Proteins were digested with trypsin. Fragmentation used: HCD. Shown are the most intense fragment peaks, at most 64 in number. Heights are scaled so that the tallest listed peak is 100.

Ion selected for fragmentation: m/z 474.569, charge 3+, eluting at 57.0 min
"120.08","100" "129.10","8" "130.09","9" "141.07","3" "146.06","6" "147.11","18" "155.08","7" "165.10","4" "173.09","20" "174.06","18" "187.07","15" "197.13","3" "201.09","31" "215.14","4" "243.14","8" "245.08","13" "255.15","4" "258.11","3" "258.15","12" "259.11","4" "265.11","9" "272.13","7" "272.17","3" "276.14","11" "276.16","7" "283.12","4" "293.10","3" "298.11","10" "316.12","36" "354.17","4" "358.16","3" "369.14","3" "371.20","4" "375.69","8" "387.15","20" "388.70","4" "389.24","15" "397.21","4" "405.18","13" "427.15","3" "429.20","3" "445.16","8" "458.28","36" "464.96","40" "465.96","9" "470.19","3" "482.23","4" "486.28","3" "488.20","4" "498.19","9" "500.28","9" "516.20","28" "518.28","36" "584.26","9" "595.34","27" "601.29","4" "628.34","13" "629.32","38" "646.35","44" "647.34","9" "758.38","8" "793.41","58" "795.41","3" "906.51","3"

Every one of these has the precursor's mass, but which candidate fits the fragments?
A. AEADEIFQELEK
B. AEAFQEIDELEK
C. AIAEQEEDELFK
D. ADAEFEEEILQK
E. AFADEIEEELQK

Candidate A. Count of matched b and y ions: 11 for A, 6 for B, 1 for C, 4 for D and 3 for E.

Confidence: almost certain
Peaks accounted for: 147.11 is y1, 276.16 is y2, 389.24 is y3, 518.28 is y4, 646.35 is y5, 793.41 is y6, 397.21 is y6 2+, 201.09 is b2, 272.13 is b3, 387.15 is b4, 516.20 is b5, 129.10 is y1-H2O, 130.09 is y1-NH3, 258.15 is y2-H2O, 500.28 is y4-H2O, 628.34 is y5-H2O, 629.32 is y5-NH3, 388.70 is y6-NH3 2+, 369.14 is b4-H2O, 498.19 is b5-H2O, 173.09 is a2, 488.20 is a5, 187.07 is int AD, 215.14 is int EI-CO, 243.14 is int EI, 245.08 is int DE, 258.11 is int QE, 276.14 is int FQ, 298.11 is int EAD-H2O, 316.12 is int EAD, 358.16 is int DEI, 371.20 is int QEL, 405.18 is int FQE, 429.20 is int ADEI, 445.16 is int EADE, 120.08 is F immonium